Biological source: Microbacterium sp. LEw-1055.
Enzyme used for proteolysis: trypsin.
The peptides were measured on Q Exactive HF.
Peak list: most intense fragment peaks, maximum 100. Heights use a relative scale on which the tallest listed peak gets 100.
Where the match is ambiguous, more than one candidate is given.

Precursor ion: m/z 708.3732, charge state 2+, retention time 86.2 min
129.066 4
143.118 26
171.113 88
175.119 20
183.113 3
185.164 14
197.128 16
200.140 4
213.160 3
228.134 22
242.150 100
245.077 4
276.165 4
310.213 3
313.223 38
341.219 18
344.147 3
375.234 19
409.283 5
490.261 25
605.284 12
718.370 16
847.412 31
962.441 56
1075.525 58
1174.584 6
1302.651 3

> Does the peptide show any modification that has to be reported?
Negative.

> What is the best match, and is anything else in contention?
- IGAVIDELDDVTR, probability 99%

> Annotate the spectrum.
- 129.066: internal GA
- 143.118: a2
- 171.113: b2
- 175.119: y1
- 185.164: internal VI-CO
- 213.160: internal VI
- 228.134: internal GAV
- 242.150: b3
- 245.077: internal DE
- 276.165: y2
- 313.223: a4
- 341.219: b4
- 344.147: internal LDD
- 375.234: y3
- 490.261: y4
- 605.284: y5
- 718.370: y6
- 847.412: y7
- 962.441: y8
- 1075.525: y9
- 1174.584: y10
- 1302.651: y12